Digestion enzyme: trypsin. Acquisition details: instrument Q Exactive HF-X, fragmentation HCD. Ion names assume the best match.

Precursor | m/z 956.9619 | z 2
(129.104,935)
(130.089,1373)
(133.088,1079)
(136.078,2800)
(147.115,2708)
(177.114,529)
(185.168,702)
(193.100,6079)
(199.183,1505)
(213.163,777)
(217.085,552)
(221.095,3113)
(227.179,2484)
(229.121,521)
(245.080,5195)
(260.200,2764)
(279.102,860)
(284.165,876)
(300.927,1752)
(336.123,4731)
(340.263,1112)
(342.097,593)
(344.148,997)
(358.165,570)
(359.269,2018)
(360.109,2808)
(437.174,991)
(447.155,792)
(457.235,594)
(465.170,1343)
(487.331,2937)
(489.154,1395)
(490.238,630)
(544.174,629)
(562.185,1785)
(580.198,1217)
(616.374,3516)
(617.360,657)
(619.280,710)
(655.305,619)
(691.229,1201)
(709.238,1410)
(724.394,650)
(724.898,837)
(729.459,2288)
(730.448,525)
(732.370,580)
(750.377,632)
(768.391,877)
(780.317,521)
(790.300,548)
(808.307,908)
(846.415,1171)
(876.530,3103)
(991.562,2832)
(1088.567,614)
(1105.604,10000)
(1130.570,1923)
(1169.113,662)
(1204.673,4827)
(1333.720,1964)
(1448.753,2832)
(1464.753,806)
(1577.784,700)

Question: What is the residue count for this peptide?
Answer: Peptide length = 16 residues.

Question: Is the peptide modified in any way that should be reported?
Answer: Modifications to report: none.

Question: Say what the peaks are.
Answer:
y1-H2O: 129.104
y1-NH3: 130.089
imm. Y: 136.078
y1: 147.115
int VI-CO: 185.168
a2: 193.100
int VI: 213.163
int DE-CO: 217.085
b2: 221.095
int EV: 229.121
int DE: 245.080
y2: 260.200
int YD: 279.102
b3: 336.123
int DED-H2O: 342.097
int DEV: 344.148
y3: 359.269
int DED: 360.109
a4: 437.174
b4-H2O: 447.155
b4: 465.170
y4: 487.331
int DEDE: 489.154
int NDFL: 490.238
b5-H2O: 562.185
b5: 580.198
y5: 616.374
b6-H2O: 691.229
b6: 709.238
y6: 729.459
a7: 780.317
b7-H2O: 790.300
b7: 808.307
y7: 876.530
y8: 991.562
y9-NH3: 1088.567
y9: 1105.604
y10: 1204.673
y11: 1333.720
y12: 1448.753
y13: 1577.784

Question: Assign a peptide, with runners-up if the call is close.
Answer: GYDEDEVNDFLEQVIK [near certain, 99%]

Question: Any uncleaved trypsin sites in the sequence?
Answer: Zero missed sites.

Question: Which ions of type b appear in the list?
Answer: b2, b3, b4, b5, b6 and b7.

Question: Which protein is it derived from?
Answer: Cell-division initiation protein (divIVA, A0A2X0QMI4, Brochothrix thermosphacta), residues 19 to 34; it is shared, with other genes numbering 1.

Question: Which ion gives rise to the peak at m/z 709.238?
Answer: The m/z 709.238 peak is b6, meaning the first 6 residues (GYDEDE), charge 1+.